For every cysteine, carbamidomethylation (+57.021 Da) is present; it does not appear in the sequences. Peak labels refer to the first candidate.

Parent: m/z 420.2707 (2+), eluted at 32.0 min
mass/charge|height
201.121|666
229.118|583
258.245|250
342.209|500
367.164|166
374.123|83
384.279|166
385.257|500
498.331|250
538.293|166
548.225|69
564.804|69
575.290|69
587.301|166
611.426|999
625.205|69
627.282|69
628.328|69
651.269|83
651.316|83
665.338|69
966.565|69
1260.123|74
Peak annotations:
385.257  y3 +PLR
498.331  y4 +I
611.426  y5 +L
229.118  b2 +DL
342.209  b3 +L
201.121  a2
Best hit: DLLIPLR 0.75
Measured neutral mass: 838.527 Da

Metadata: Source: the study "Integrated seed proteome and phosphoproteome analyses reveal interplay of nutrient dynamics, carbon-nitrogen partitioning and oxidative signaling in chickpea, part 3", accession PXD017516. Material from Cicer arietinum was analysed. Cleavage enzyme: trypsin. Spectra from TripleTOF 6600.